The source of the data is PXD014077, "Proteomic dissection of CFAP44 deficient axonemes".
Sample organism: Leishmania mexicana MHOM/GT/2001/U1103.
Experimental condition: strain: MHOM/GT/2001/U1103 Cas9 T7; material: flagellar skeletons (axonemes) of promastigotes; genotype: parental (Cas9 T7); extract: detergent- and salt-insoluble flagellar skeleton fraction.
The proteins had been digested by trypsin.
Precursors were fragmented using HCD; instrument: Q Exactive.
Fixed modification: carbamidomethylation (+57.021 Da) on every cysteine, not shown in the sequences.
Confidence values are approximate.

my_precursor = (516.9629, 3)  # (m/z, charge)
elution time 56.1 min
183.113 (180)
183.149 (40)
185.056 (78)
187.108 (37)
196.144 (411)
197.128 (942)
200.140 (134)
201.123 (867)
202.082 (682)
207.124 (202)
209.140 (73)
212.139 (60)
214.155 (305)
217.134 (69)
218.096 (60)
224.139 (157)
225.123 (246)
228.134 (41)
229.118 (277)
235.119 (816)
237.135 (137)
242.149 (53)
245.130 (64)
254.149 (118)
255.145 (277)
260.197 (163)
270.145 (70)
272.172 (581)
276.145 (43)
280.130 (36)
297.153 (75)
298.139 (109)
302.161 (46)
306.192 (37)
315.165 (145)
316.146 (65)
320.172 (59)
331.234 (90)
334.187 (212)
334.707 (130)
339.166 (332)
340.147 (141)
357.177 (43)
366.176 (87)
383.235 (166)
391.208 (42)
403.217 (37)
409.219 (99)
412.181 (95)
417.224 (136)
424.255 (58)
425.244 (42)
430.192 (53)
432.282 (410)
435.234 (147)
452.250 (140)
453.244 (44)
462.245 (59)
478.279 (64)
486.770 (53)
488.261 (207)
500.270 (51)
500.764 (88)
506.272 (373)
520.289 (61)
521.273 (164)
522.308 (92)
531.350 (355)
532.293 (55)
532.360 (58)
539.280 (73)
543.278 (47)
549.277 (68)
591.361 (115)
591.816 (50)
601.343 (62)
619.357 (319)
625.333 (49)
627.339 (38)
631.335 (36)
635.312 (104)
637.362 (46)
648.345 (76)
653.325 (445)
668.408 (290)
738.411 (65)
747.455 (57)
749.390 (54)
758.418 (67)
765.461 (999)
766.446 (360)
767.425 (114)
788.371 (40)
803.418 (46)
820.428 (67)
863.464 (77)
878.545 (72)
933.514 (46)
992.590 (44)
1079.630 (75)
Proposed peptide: QLDLSNLPHVTALK (0.99)
Modified residues: none
Theoretical neutral mass: 1547.8671 Da
Matched intensity: 40%
Backbone bonds with an ion: 10 of 13
Source protein: Cysteine-leucine rich protein (LMXM_33_0550, E9B4M4)
Residues the ladder does not order: Q1-L2, L4-S5, L13-K14
Assigned peaks: a2 at 214.155 | b2-H2O at 224.139 | b2-NH3 at 225.123 | b2 at 242.149 | y2 at 260.197 | LSN-H2O internal at 297.153 | LSN internal at 315.165 | y3 at 331.234 | PHV internal at 334.187 | y6++ at 334.707 | b3-H2O at 339.166 | b3-NH3 at 340.147 | b3 at 357.177 | y7++ at 383.235 | HVTA internal at 409.219 | DLSN internal at 430.192 | y4 at 432.282 | PHVT internal at 435.234 | b4-H2O at 452.250 | NLPH internal at 462.245 | b9-H2O++ at 500.764 | PHVTA internal at 506.272 | y5 at 531.350 | b5-H2O at 539.280 | PHVTAL internal at 619.357 | b6-H2O at 653.325 | y6 at 668.408 | y7-H2O at 747.455 | y7 at 765.461 | b8-H2O at 863.464 | y8 at 878.545 | y9 at 992.590